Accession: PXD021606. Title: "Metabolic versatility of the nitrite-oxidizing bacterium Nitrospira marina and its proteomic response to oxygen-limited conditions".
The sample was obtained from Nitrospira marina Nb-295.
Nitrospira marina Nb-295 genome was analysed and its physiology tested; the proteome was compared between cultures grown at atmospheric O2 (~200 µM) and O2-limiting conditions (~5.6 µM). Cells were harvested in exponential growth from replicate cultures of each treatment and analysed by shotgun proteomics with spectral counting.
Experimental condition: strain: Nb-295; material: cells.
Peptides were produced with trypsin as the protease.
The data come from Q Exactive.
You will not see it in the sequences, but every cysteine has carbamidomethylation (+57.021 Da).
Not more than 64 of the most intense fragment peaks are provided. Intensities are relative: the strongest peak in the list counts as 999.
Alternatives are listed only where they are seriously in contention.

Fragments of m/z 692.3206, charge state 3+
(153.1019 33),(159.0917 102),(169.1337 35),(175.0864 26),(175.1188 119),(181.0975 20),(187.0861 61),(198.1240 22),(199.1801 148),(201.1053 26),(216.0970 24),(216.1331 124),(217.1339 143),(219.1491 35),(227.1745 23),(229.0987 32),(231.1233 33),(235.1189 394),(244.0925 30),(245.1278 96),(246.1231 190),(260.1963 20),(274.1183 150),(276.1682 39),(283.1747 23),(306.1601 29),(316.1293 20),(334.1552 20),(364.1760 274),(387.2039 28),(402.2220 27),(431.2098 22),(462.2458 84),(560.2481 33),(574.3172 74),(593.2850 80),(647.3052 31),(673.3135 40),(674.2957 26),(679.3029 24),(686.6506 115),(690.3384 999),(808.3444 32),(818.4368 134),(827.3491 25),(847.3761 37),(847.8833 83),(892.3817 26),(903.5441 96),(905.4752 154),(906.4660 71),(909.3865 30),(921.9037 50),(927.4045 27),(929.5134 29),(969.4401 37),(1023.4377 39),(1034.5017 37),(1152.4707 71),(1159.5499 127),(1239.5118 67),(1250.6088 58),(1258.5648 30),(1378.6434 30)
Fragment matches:
175.1188 y1
276.1682 y2
462.2458 y3
593.2850 y4
690.3384 y5
818.4368 y6
905.4752 y7
1034.5017 y8
1378.6434 y11
847.3761 y13^2+
969.4401 y15^2+
235.1189 b2
927.4045 b7
673.3135 y5-17
364.1760 b3-18
679.3029 b5-18
808.3444 b6-18
909.3865 b7-18
1023.4377 b8-18
1152.4707 b9-18
1239.5118 b10-18
686.6506 parent-17^3+
198.1240 int SK-18
201.1053 int PM-28
216.0970 int TN
216.1331 int SK
217.1339 int PF-28
229.0987 int PM
244.0925 int NE
245.1278 int PF
306.1601 int FW-28
316.1293 int WE
334.1552 int FW
431.2098 int PFW
560.2481 int PFWE
159.0917 immonium W
Peptide call: HPFWEETNESKPMWTR
Probability correct: 99%
Formula: C94H131N25O27S; Calculated monoisotopic mass: 2073.9367 Da; Cleavages seen: 13 of 15; Order not shown by the fragments: W4-E5, E6-T7